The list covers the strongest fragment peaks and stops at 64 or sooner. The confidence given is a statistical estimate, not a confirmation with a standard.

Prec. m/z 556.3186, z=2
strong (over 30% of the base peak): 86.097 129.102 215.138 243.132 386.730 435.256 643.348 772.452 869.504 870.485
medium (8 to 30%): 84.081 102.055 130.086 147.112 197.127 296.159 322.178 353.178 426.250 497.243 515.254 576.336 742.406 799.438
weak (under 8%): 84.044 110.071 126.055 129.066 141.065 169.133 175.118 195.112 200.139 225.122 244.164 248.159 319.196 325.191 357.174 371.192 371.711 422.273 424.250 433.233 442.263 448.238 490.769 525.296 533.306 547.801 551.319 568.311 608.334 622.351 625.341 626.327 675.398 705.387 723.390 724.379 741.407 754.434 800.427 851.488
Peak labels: 84.044 E-H2O immonium | 84.081 K-NH3 immonium | 86.097 L/I immonium | 102.055 E immonium | 129.102 y1-H2O+ | 130.086 y1-NH3+ | 147.112 y1+ | 169.133 int PV-CO | 195.112 int PP | 197.127 int PV | 215.138 a2+ | 225.122 b2-H2O+ | 243.132 b2+ | 248.159 y2+ | 319.196 y3+ | 322.178 b3-H2O+ | 386.730 y7++ | 422.273 int PPVK | 426.250 y8-H2O++ | 435.256 y8++ | 448.238 y4+ | 490.769 y9-H2O++ | 525.296 int PVKEA | 547.801 prec-NH3++ | 551.319 int PPVKE | 576.336 y5+ | 622.351 int PPVKEA | 675.398 y6+ | 772.452 y7+ | 851.488 y8-H2O+ | 869.504 y8+
What it could be:
  IEPPVKEATK, 0.99
Modifications: none | Elemental formula: C50H86N12O16 | Monoisotopic mass: 1110.6285 Da | Precursor mass error: -5.2 ppm | Bonds covered: 8 of 9 | Organism: Nitrospira moscoviensis | Precursor neutral mass: 1110.623 Da

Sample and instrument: The sample was taken from Nitrospira moscoviensis. Proteolytic enzyme: trypsin. The peptides were measured on Q Exactive.